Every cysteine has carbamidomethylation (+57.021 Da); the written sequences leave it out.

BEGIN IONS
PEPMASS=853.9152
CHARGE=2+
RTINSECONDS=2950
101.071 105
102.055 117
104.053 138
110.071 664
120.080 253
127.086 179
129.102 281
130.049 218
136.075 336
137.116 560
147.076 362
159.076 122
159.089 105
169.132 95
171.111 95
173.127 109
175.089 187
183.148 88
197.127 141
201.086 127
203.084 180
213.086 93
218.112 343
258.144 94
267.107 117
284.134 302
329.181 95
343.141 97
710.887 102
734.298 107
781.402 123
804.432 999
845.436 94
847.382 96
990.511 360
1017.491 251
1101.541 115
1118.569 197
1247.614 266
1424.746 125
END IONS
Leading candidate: AMTGVEQWPYRAVAQ (0.99)
Formula: C76H115N21O22S
Source protein: T-complex protein 1 subunit gamma (CCT3, P49368)
Location: 428-442
Measured neutral mass: 1705.816 Da
Stretches of unproven order: A1-M2, T3-V5, P9-V13
Fragment assignments: 101.071: imm(Q), 102.055: imm(E), 104.053: imm(M), 130.049: y_1-17, 136.075: imm(Y), 147.076: y_1, 159.076: TG internal, 159.089: imm(W), 171.111: AV internal, 175.089: a_2, 201.086: y_2-17, 203.084: b_2, 218.112: y_2, 258.144: TGV internal, 343.141: b_4-18, 804.432: y_7, 990.511: y_8, 1101.541: y_9-17, 1118.569: y_9, 1247.614: y_10

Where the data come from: This sample is of Homo sapiens origin. SILAC-labelled cell lysates mixed, limited proteolysis with proteinase K followed by trypsin (double digestion) or trypsin only (single digestion); bottom-up LC-MS/MS on a Q Exactive, three technical injections per biological replicate. The spectra were recorded with HCD fragmentation.